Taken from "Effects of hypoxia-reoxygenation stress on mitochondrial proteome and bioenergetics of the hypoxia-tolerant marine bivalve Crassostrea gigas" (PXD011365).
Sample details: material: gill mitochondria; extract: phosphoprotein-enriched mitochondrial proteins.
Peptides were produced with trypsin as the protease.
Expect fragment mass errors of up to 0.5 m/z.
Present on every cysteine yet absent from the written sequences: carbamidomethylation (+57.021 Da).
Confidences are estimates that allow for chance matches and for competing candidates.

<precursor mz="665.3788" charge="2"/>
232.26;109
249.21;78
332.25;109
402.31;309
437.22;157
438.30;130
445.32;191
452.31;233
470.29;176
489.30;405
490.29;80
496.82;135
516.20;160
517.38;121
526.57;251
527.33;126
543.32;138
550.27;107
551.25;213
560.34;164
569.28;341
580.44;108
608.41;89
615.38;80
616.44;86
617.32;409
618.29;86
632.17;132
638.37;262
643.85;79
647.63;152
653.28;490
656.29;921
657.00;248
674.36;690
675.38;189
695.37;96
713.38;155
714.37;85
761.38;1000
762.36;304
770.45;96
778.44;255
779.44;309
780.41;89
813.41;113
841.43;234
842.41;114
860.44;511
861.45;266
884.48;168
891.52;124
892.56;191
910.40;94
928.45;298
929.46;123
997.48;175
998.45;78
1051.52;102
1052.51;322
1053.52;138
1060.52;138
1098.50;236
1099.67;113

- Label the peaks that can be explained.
  232.26 -> y2 +GR | 402.31 -> y4 +GL | 489.30 -> y5 +S | 560.34 -> y6 +A | 617.32 -> y7 +G | 674.36 -> y8 +G | 761.38 -> y9 +S | 860.44 -> y10 +V | 1060.52 -> y12 +SL | 580.44 -> y13(2+) +V | 470.29 -> b5 | 569.28 -> b6 +V | 713.38 -> b8 +SG | 770.45 -> b9 +G | 841.43 -> b10 +A | 928.45 -> b11 +S | 1098.50 -> b13 +GL | 452.31 -> b5-H2O | 551.25 -> b6-H2O | 638.37 -> b7-H2O | 695.37 -> b8-H2O | 910.40 -> b11-H2O | 490.29 -> y5 iso1 | 618.29 -> y7 iso1 | 675.38 -> y8 iso1 | 714.37 -> b8 iso1 | 762.36 -> y9 iso1 | 861.45 -> y10 iso1 | 929.46 -> b11 iso1 | 1099.67 -> b13 iso1

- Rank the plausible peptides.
  GLVSLVSGGASGLGR, confident

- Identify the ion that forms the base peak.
  The ion observed at m/z 761.38 is y9. It represents the last 9 residues (SGGASGLGR), charge 1+.

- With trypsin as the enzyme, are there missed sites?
  None.

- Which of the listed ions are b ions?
  b5, b6, b8, b9, b10, b11 and b13.

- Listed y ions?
  y2, y4, y5, y6, y7, y8, y9, y10, y12 and y13.